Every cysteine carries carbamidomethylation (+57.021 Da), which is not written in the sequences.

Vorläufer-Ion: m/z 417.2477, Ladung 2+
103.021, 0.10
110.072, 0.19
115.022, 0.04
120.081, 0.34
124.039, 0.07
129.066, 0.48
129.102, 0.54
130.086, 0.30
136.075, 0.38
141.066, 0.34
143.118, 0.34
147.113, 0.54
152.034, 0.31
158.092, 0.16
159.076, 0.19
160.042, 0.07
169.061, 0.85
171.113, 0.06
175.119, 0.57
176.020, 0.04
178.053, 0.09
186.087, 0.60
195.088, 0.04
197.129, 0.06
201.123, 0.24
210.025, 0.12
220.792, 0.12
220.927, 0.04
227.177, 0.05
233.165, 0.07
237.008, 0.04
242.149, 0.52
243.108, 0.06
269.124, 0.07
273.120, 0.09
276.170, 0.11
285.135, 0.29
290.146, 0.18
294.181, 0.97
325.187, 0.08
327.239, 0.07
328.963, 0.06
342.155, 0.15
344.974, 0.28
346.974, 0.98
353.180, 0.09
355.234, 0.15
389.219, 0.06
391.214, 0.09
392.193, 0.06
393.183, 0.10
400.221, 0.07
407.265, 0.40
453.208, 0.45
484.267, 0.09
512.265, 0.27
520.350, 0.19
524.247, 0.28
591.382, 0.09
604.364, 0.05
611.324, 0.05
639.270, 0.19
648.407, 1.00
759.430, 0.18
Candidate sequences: {"GQGALLFK": "99%"}
PTMs: none
Molecular formula: C39H64N10O10
Mass error: +0.2 ppm
Intensity explained: 45%
Cleavages seen: 6 of 7
Neutral mass: 832.481 Da
What each peak is: 120.08 -> imm. F, 129.10 -> y1-H2O, 130.09 -> y1-NH3, 147.11 -> y1, 158.09 -> a2, 169.06 -> b2-NH3, 186.09 -> b2, 242.15 -> int(GAL), 243.11 -> b3, 276.17 -> y2-H2O, 294.18 -> y2, 355.23 -> int(GALL), 407.27 -> y3, 520.35 -> y4, 591.38 -> y5, 648.41 -> y6

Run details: The digesting enzyme was trypsin. Mass spectrometer used: Orbitrap Fusion. Processing: isotope clusters collapsed and converted to charge 1; other peaks left as measured.